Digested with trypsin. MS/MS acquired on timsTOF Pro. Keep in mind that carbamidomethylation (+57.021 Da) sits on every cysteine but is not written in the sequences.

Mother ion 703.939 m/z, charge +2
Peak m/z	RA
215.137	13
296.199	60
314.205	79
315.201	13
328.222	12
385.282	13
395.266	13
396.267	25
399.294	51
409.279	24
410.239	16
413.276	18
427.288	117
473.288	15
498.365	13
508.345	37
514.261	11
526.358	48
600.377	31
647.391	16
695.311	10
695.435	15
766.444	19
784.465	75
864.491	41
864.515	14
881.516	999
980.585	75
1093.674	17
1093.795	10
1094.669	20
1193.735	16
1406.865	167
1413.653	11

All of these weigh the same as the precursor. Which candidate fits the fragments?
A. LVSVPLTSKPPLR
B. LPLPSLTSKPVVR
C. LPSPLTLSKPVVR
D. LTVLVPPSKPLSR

(D)

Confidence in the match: very strong
Fragment annotation: 881.516: y8, 1406.865: precursor, 427.288: b4, 314.205: b3, 784.465: y7, 980.585: y9, 296.199: b3-H2O, 399.294: a4, 526.358: b5, 864.491: y8-NH3, 508.345: b5-H2O, 600.377: y5, 409.279: b4-H2O, 1094.669: y10 isotope, 766.444: y7-H2O, 413.276: int TVLV, 1093.674: y10, 410.239: int PPSK, 647.391: y12++, 695.435: precursor-NH3++, 215.137: b2, 498.365: a5